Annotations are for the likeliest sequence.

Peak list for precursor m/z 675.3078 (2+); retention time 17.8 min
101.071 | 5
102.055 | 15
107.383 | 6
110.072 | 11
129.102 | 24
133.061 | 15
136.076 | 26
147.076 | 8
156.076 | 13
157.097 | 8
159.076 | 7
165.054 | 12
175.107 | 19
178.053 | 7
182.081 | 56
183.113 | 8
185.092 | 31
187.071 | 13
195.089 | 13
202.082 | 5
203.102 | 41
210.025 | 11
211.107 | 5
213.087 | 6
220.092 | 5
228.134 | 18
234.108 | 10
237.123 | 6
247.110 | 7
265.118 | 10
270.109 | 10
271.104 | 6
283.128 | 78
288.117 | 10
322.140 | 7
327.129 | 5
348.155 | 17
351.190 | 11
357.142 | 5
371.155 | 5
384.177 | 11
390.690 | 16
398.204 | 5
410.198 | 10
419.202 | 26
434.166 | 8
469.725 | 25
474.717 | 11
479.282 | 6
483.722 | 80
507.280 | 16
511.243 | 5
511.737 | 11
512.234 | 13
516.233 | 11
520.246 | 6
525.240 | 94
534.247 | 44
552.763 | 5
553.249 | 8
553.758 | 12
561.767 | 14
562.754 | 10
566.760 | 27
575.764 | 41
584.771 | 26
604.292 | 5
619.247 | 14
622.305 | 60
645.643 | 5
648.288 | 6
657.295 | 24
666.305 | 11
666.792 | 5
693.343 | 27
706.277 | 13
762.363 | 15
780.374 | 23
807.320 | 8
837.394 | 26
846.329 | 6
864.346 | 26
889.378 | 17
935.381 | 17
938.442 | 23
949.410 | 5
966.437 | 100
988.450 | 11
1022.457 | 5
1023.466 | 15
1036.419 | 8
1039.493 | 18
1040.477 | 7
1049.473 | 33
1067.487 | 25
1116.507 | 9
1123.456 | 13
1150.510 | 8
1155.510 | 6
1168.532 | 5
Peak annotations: 182.081 [y1], 283.128 [y2], 384.177 [y3], 195.089 [b2], 351.190 [b3], 507.280 [b5], 622.305 [b6], 693.343 [b7], 780.374 [b8], 390.690 [b8²⁺], 837.394 [b9], 419.202 [b9²⁺], 966.437 [b10], 483.722 [b10²⁺], 1067.487 [b11], 534.247 [b11²⁺], 1168.532 [b12], 584.771 [b12²⁺], 265.118 [y2-H2O], 604.292 [b6-H2O], 762.363 [b8-H2O], 410.198 [b9-H2O²⁺], 949.410 [b10-NH3], 474.717 [b10-H2O²⁺], 1049.473 [b11-H2O], 525.240 [b11-H2O²⁺], 1150.510 [b12-H2O], 575.764 [b12-H2O²⁺], 479.282 [a5], 938.442 [a10], 1039.493 [a11], 666.305 [p-H2O²⁺], 666.792 [p-NH3²⁺], 129.102 [int. GV-CO], 157.097 [int. GV], 159.076 [int. AS], 175.107 [int. TT-CO], 185.092 [int. TT-H2O], 187.071 [int. DA], 203.102 [int. TT], 270.109 [int. GET-H2O], 288.117 [int. GET], 102.055 [imm(E)], 110.072 [imm(H)], 136.076 [imm(Y)]
Shortlist: {"GHRGVDASGETTY": "99%"}
PTMs: none
Molecular formula: C55H84N18O22
Calculated mass: 1348.6008 Da
Precursor error: +0.2 ppm
Share of listed intensity explained: 67%
Species: Homo sapiens
Measured neutral mass: 1348.601 Da

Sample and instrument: The specimen is from Homo sapiens. Conditions of this sample: material: prefrontal cortex, sarkosyl-insoluble filament extract; clinical group: FTLD-TDP type C; extract: sarkosyl-insoluble, chymotrypsin digest; fraction: 1. Enzyme used for proteolysis: chymotrypsin. Setup: Q Exactive Plus, HCD.